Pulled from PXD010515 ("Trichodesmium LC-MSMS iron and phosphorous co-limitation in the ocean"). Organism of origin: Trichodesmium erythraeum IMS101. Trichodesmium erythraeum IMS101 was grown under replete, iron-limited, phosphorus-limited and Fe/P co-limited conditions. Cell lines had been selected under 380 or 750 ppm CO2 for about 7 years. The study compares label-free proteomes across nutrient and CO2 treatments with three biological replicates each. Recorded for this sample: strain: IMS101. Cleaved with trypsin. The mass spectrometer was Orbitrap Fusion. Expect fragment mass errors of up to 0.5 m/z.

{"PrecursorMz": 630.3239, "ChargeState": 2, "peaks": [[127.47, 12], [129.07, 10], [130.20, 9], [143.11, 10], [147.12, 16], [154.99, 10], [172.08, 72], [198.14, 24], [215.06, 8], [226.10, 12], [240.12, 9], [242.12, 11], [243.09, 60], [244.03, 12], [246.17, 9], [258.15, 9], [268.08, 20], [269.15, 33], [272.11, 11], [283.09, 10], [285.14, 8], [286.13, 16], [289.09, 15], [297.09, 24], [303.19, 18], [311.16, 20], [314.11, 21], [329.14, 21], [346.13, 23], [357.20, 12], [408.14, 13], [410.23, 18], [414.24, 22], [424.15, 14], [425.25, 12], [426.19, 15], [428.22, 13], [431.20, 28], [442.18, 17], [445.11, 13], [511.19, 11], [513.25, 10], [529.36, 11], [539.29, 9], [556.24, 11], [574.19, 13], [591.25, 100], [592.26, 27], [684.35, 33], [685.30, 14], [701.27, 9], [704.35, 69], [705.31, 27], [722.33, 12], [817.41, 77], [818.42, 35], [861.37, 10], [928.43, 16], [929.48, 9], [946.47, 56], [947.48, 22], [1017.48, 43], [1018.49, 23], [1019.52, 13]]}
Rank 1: GNAAELIC[Carbamidomethyl]QGVK
Probability: 0.99
Modifications: carbamidomethylation on C8
Elemental formula: C52H90N16O18S
Calculated mass: 1258.6340 Da
Matched intensity: 64%
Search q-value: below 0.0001
Measured neutral mass: 1258.633 Da
What each peak is:
y(1)-H2O: 129.07
y(1): 147.12
b(2)-NH3: 154.99
b(2): 172.08
a(3): 215.06
b(3)-NH3: 226.10
b(3): 243.09
y(2): 246.17
y(3)-H2O: 285.14
a(4) or y(3)-NH3: 286.13
b(4)-NH3: 297.09
y(3): 303.19
b(4): 314.11
y(4)-NH3: 414.24
b(5)-NH3: 426.19
y(4): 431.20
b(6)-NH3: 539.29
b(6): 556.24
y(5)-NH3: 574.19
y(5): 591.25
y(5) M+1: 592.26
y(6): 704.35
y(6) M+1: 705.31
y(7): 817.41
y(7) M+1: 818.42
y(8)-H2O: 928.43
y(8): 946.47
y(8) M+1: 947.48
y(9): 1017.48
y(9) M+1: 1018.49